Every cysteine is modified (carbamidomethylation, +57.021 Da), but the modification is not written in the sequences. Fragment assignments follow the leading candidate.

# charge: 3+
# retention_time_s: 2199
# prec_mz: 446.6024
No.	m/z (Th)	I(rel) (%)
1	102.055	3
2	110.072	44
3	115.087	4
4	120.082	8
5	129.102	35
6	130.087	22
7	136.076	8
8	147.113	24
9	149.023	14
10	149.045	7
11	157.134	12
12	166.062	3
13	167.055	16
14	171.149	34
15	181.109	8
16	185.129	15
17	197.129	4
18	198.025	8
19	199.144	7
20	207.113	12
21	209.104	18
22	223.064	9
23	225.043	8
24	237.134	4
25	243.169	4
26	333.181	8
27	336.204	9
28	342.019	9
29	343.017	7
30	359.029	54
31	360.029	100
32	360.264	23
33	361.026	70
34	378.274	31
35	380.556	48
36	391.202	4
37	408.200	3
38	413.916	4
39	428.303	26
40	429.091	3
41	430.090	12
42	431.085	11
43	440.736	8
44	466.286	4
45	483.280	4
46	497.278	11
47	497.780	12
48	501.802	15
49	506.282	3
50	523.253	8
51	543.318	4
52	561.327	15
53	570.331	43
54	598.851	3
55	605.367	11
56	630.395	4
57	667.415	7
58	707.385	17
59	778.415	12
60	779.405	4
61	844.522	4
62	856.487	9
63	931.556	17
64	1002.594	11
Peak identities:
ion	m/z
y10+++	380.556
imm(H)	110.072
y10++	570.331
y1-H2O	129.102
a2	171.149
y1	147.113
y1-NH3	130.087
y8	931.556
y9++	501.802
y10-H2O++	561.327
y9	1002.594
b3	336.204
b2	199.144
y2-NH3	243.169
y5	630.395
y8++	466.286
y7	844.522
ID: VVHASTLDRVLK
Assignment confidence: 0.99
Mods: none; Formula: C59H104N18O17; Calculated monoisotopic mass: 1336.7827 Da; Intensity explained: 35%; Cleavages seen: 6 of 11; Protein match: Zinc finger CCHC domain-containing protein 14 (ZCCHC14, Q8WYQ9); Organism: Homo sapiens; Precursor neutral mass: 1336.785 Da

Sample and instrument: The material is from Homo sapiens. The sample: strain: U2OS; extract: His10-SUMO-2 conjugate purification (denaturing). enzyme=trypsin. The experiment used HCD for fragmentation.